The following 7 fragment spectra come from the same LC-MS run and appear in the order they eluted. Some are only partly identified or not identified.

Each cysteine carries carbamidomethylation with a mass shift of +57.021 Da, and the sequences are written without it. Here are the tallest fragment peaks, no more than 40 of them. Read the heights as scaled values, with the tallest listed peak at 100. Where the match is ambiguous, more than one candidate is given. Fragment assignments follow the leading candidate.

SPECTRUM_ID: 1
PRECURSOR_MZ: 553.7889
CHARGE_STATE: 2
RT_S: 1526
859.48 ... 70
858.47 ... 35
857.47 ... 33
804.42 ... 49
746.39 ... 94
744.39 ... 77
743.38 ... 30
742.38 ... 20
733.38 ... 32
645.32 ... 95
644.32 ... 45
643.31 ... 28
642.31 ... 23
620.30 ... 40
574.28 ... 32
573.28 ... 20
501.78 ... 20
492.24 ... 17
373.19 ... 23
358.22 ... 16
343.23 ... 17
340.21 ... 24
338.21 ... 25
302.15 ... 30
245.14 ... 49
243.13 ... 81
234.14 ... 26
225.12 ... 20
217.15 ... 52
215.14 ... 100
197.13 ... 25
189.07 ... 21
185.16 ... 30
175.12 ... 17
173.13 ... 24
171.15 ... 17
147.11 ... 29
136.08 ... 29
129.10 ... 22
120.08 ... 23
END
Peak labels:
- 175.12: y1
- 492.24: y4
- 620.30: y5
- 733.38: y6
- 804.42: y7
- 189.07: b2
- 302.15: b3
- 373.19: b4
Match: GMIAIQTSER isolated at M+1, probability 99%
Share of listed intensity explained: 16%
Backbone bonds with an ion: 6 of 9
Observed mass: 1105.563 Da (M+1 peak)

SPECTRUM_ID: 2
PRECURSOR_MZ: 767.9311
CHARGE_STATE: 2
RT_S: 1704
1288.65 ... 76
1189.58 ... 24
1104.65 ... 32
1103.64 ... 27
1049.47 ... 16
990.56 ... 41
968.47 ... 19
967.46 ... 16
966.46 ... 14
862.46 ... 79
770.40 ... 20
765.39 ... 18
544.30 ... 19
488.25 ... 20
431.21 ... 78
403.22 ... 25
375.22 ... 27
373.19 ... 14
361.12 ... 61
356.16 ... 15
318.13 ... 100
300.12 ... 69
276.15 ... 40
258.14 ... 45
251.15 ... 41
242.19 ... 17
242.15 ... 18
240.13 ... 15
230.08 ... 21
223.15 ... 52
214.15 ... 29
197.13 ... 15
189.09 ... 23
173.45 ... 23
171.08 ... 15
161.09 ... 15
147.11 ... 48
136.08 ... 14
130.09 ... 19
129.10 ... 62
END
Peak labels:
- 147.11: y1
- 276.15: y2
- 375.22: y3
- 862.46: y7
- 990.56: y8
- 1103.64: y9
- 189.09: b2
- 318.13: b3
- 431.21: b4
- 544.30: b5
- 129.10: y1-H2O
- 130.09: y1-NH3
- 258.14: y2-H2O
- 171.08: b2-H2O
- 300.12: b3-H2O
- 161.09: a2
- 403.22: a4
- 242.19: int. IK
- 488.25: int. PQYV
- 136.08: imm Y
- 1104.65: y9 iso1
Match: TSEIIKPQYVVEK isolated at M+1, probability 99%
Share of listed intensity explained: 62%
Backbone bonds with an ion: 8 of 12
Observed mass: 1533.848 Da (M+1 peak)

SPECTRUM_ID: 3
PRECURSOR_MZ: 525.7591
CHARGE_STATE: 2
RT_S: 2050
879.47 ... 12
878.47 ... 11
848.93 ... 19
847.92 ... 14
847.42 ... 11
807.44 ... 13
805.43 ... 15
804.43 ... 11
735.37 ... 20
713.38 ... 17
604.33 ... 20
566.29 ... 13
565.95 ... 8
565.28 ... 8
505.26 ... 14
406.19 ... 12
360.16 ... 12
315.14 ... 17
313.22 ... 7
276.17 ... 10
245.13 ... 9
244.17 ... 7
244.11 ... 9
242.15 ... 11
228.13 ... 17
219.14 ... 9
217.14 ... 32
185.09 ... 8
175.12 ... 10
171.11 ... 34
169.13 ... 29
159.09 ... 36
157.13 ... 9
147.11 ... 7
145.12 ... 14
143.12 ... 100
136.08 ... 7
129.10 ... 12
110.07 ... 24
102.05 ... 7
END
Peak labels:
- 147.11: y1
- 406.19: y4
- 505.26: y5
- 604.33: y6
- 735.37: y7
- 315.14: b3
- 129.10: y1-H2O
- 159.09: imm W
Match: AGWMVVSGDK isolated at M+1, probability 99%
Share of listed intensity explained: 21%
Backbone bonds with an ion: 5 of 9
Observed mass: 1049.504 Da (M+1 peak)

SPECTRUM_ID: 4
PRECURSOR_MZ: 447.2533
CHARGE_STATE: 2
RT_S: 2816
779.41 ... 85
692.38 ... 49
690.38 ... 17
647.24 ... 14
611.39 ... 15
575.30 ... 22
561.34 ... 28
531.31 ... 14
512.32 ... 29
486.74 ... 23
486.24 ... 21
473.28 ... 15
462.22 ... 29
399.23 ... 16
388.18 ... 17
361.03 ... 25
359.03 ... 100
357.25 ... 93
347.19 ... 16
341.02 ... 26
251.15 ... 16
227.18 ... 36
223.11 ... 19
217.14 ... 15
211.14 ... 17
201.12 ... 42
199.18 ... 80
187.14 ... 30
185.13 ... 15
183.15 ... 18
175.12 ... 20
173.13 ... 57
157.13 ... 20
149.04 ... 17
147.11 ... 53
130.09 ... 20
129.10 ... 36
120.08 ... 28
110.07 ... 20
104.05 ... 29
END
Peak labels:
- 147.11: y1
- 357.25: y3
- 561.34: y5
- 692.38: y6
- 779.41: y7
- 201.12: b2
- 129.10: y1-H2O
- 130.09: y1-NH3
- 173.13: a2
- 104.05: imm M
- 120.08: imm F
Match: ISMGFPIK isolated at M+1, probability 99%
Share of listed intensity explained: 42%
Backbone bonds with an ion: 5 of 7
Observed mass: 892.492 Da (M+1 peak)

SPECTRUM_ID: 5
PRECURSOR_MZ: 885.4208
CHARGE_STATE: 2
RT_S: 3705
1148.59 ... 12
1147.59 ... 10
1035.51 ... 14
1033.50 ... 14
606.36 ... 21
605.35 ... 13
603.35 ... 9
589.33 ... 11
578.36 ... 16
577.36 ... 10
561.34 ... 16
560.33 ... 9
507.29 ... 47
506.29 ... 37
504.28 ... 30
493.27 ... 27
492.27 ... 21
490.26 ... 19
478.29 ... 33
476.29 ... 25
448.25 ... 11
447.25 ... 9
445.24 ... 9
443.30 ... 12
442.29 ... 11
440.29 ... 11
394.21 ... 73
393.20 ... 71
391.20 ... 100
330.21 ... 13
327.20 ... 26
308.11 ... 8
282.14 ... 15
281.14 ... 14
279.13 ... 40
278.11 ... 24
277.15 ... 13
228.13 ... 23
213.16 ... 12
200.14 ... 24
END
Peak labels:
- 1033.50: y9
- 308.11: b2
Match: FCSEVIFPLNQSGDR isolated at M+1, probability 40%; or other, probability 60%
Observed mass: 1768.827 Da (M+1 peak)

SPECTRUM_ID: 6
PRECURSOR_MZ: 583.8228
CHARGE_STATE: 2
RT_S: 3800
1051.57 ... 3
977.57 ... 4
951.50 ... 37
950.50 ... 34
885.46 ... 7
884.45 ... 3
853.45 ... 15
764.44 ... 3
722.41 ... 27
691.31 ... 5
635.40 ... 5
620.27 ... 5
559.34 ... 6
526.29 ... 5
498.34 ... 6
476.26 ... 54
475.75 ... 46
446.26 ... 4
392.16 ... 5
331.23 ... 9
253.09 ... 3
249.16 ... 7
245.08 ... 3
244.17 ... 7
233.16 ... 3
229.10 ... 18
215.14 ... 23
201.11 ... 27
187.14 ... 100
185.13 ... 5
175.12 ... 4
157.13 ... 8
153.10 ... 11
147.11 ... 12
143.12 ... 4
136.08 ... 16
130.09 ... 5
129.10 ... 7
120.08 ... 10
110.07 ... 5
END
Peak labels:
- 147.11: y1
- 331.23: y3
- 446.26: y4
- 559.34: y5
- 722.41: y6
- 853.45: y7
- 950.50: y8
- 475.75: y8^2+
- 215.14: b2
- 129.10: y1-H2O
- 130.09: y1-NH3
- 187.14: a2
- 157.13: int. AL-CO
- 185.13: int. AL
- 201.11: int. PM-CO
- 229.10: int. PM
- 392.16: int. PMY
- 620.27: int. PMYLD
- 691.31: int. PMYLDA
- 136.08: imm Y
- 476.26: y8^2+ iso1
- 951.50: y8 iso1
Match: TLPMYLDALK isolated at M+2, probability 99%
Share of listed intensity explained: 83%
Backbone bonds with an ion: 7 of 9
Observed mass: 1165.631 Da (M+2 peak)

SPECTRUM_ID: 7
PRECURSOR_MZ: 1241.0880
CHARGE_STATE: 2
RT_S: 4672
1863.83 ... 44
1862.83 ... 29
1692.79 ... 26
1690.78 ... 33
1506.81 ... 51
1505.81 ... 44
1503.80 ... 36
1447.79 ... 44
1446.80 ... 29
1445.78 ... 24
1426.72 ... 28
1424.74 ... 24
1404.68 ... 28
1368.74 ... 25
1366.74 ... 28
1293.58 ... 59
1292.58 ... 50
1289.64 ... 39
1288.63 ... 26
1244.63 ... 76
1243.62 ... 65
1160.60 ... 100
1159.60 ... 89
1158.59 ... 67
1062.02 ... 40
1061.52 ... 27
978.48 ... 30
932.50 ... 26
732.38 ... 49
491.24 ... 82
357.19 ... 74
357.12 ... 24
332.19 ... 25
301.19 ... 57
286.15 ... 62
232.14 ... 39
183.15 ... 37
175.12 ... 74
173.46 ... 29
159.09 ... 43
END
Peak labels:
- 175.12: y1
- 232.14: y2
- 491.24: y5
- 732.38: y8
- 932.50: y10
- 1158.59: y12
- 286.15: b2
- 357.19: b3
- 332.19: int. AFL
- 159.09: imm W
- 1159.60: y12 iso1
- 1160.60: y12 iso2
Match: VWAFLGDGETDEPESLGAIGMAGR isolated at M+3, probability 90%
Share of listed intensity explained: 41%
Backbone bonds with an ion: 8 of 23
Observed mass: 2480.161 Da (M+3 peak)

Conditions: Digestion was done with trypsin. Instrument and fragmentation method: Orbitrap Fusion, HCD.